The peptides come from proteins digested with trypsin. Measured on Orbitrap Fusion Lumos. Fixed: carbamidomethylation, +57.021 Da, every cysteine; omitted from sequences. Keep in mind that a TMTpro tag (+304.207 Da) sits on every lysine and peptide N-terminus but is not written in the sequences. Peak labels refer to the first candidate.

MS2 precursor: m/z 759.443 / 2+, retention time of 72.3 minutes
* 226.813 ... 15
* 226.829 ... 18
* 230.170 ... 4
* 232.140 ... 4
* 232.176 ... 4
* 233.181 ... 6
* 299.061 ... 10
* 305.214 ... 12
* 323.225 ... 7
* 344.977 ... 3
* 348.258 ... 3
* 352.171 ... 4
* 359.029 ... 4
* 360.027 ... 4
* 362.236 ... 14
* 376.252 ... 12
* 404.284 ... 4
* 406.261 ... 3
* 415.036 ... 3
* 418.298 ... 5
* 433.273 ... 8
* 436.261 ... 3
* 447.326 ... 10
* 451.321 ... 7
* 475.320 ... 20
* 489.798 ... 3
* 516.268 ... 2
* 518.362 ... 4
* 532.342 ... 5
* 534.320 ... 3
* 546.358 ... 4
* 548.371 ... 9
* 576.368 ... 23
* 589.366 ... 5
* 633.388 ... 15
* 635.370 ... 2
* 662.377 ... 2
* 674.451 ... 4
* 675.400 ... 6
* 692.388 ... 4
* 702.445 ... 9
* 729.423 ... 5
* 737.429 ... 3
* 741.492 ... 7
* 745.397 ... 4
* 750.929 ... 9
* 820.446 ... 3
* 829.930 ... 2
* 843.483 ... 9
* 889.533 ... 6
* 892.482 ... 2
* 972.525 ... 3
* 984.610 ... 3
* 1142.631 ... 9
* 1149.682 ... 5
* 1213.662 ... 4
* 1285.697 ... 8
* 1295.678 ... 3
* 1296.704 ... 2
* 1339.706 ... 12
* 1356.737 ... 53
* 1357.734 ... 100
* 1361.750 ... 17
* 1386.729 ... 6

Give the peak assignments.
y2 +GR = 232.140 | y4 +FH = 516.268 | y7 +LTL = 843.483 | y8 +E = 972.525 | y10 +GI = 1142.631 | b1 +A = 376.252 | b2 +G = 433.273 | b3 +I = 546.358 | b4 +E = 675.400 | b6 +LT = 889.533 | b8 +LF = 1149.682 | y3-NH3 = 352.171 | b7-H2O = 984.610 | a1 = 348.258 | a3 = 518.362 | precursor-NH3 2+ = 750.929 | intact tag = 305.214

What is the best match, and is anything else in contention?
{"AGIELTLFHGR": 0.99}

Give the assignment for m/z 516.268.
That's y4 at m/z 516.268, in other words the last 4 residues (FHGR), charge 1+.

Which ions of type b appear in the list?
b1, b2, b3, b4, b6 and b8.

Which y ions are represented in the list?
y2, y4, y7, y8 and y10.